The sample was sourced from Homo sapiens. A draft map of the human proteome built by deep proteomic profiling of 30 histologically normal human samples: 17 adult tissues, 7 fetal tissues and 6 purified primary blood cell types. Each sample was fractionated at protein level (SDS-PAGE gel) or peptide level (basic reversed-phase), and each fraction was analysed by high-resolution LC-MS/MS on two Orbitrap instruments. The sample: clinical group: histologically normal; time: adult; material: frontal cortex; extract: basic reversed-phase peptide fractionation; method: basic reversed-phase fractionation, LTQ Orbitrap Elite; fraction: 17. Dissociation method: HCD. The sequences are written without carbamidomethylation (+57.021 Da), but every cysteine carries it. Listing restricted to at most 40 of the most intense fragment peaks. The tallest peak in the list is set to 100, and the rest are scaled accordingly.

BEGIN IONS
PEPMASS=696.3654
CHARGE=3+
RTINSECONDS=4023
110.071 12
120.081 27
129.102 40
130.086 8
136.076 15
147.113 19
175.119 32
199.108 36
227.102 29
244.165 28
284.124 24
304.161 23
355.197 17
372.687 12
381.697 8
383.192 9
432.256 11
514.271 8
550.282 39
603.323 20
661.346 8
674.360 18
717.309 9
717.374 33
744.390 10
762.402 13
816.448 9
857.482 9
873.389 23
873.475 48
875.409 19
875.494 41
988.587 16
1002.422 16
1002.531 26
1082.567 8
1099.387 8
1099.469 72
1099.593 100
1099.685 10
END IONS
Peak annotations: y1 at 175.119, y2 at 304.161, y5 at 603.323, y6 at 717.374, y10 2+ at 550.282, b5 at 514.271, b6 at 661.346, b7 2+ at 381.697, b4-NH3 at 383.192, b7-H2O at 744.390, b7-H2O 2+ at 372.687, b15-H2O 2+ at 762.402, a2 at 129.102, imm F at 120.081
Matches:
1. VGKDNFTLIPEGVNGIEER 90%
Molecular formula: C91H147N25O31
Precursor mass error: +2.3 ppm
Matched intensity: 31%
Bond coverage: 8 of 18
From protein: Dihydropyrimidinase-related protein 1 (CRMP1, Q14194)
Position in protein: 343-361
Stretches of unproven order: V1-N5, P10-V13, G15-E17